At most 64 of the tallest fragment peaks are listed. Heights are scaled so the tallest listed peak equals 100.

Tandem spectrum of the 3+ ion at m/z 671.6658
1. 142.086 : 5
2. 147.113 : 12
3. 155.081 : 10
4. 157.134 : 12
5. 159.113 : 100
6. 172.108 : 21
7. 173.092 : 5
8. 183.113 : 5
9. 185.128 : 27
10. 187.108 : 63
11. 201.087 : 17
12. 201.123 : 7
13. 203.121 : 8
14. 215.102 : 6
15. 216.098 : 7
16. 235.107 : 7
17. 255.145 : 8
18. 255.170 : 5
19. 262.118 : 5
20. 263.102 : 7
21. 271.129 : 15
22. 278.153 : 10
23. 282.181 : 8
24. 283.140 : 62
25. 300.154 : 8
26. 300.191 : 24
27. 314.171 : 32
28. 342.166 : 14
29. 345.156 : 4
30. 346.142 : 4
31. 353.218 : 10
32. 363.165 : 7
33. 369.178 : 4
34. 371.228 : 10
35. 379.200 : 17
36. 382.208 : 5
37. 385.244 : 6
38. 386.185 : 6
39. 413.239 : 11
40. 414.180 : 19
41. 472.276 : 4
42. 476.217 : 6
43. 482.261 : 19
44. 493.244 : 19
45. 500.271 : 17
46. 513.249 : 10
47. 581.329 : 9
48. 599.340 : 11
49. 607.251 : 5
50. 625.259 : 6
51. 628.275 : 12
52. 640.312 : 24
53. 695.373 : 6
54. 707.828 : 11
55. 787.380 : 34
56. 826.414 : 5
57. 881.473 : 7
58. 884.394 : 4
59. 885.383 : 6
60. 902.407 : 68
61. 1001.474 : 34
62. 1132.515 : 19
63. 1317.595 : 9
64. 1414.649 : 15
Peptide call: SVLAEVPGQMVDFFNTMK
How sure: almost certain, 99%
Molecular formula: C90H141N21O27S2 | Calculated mass: 2011.9747 Da | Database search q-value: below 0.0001 | Precursor neutral mass: 2011.976 Da | Stretches of unproven order: S1-V2, G8-Q9
Ion assignments: 147.113 y1, 155.081 internal PG, 157.134 internal LA-CO, 159.113 a2, 173.092 internal AE-CO, 185.128 internal LA, 187.108 b2, 201.087 internal AE, 215.102 internal VD, 216.098 internal NT, 235.107 internal DF-CO, 262.118 internal FN, 263.102 internal DF, 278.153 y2, 282.181 b3-H2O, 283.140 internal PGQ, 300.154 internal AEV, 300.191 b3, 314.171 internal LAE, 345.156 internal FNT-H2O, 346.142 internal MVD, 353.218 b4-H2O, 363.165 internal FNT, 371.228 b4, 379.200 y3, 382.208 internal VPGQ, 413.239 internal VLAE, 414.180 internal PGQM, 472.276 a5, 476.217 y4-NH3, 482.261 b5-H2O, 493.244 y4, 500.271 b5, 513.249 internal PGQMV, 581.329 b6-H2O, 599.340 b6, 628.275 internal PGQMVD, 640.312 y5, 707.828 y12^2, 787.380 y6, 881.473 b9, 884.394 y7-H2O, 885.383 y7-NH3, 902.407 y7, 1001.474 y8, 1132.515 y9, 1317.595 y11, 1414.649 y12

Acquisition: Organism: Dicentrarchus labrax. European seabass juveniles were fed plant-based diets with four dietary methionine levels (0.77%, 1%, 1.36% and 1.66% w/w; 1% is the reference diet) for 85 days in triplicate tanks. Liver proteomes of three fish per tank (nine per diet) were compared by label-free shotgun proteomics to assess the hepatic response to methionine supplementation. Sample details: material: liver; time: 85 days of feeding. The peptides come from proteins digested with trypsin. These spectra were measured on Q Exactive.